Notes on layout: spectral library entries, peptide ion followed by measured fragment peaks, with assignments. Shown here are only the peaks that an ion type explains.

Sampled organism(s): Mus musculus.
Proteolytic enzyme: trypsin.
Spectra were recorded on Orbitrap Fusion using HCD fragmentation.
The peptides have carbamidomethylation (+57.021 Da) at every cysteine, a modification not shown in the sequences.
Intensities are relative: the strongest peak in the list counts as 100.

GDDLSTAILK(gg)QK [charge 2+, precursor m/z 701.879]
129.1022 4 y1-H2O
145.0608 5 a2
147.1124 5 y1
173.0556 22 b2
201.1233 18 LS internal
229.1176 5 DL internal
231.0614 6 DD internal
242.1133 5 STA-H2O internal
257.1605 7 y2-H2O
258.1436 10 y2-NH3
260.1238 4 STA internal
270.0715 8 b3-H2O
275.1714 11 y2
286.1772 4 TAI internal
288.0822 91 b3
298.1394 4 DLS-H2O internal
316.1505 4 DLS internal
356.2291 7 LK(gg) internal
371.2028 12 K(gg)Q internal
373.2103 4 LSTA internal
401.1648 7 b4
469.3117 7 ILK(gg) internal
484.2887 10 LK(gg)Q internal
488.1964 7 b5
517.3090 51 y3
540.3498 5 AILK(gg) internal
630.3937 56 y4
642.2752 6 b7-H2O
660.2805 4 b7
743.4774 45 y5
814.5145 49 y6
915.5620 63 y7
984.5909 4 y8-H2O
985.5679 5 y8-NH3
1002.5941 100 y8
1115.6757 6 y9
Match confidence: 99%

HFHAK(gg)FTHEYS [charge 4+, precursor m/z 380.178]
102.0549 13 immonium E
106.0498 33 y1
110.0712 100 immonium H
120.0807 22 immonium F
136.0756 97 immonium Y
209.1036 5 HA internal
211.6002 11 b3²⁺
239.1136 7 TH internal
257.1392 32 a2
285.1342 50 b2
374.1831 5 b8³⁺
386.1822 5 FTH internal
404.1823 39 b3-H2O
422.1909 14 b3
493.2299 6 b4
Match confidence: 98%

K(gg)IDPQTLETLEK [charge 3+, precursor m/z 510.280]
102.0544 15 immonium E
129.1022 52 y1-H2O
130.0855 24 y1-NH3
147.1124 36 y1
258.1447 24 y2-H2O
276.1546 36 y2
326.1694 21 IDP internal
328.2321 24 a2
344.1815 18 TLE internal
356.2293 21 b2
471.2570 100 b3
490.2868 43 y4
521.2787 26 y9-NH3²⁺
601.3196 20 y5-H2O
619.3281 98 y5
696.3726 41 b5
732.4122 44 y6
779.4051 24 b6-H2O
797.4161 26 b6
833.4626 76 y7
944.4970 22 y8-NH3
Match confidence: 99%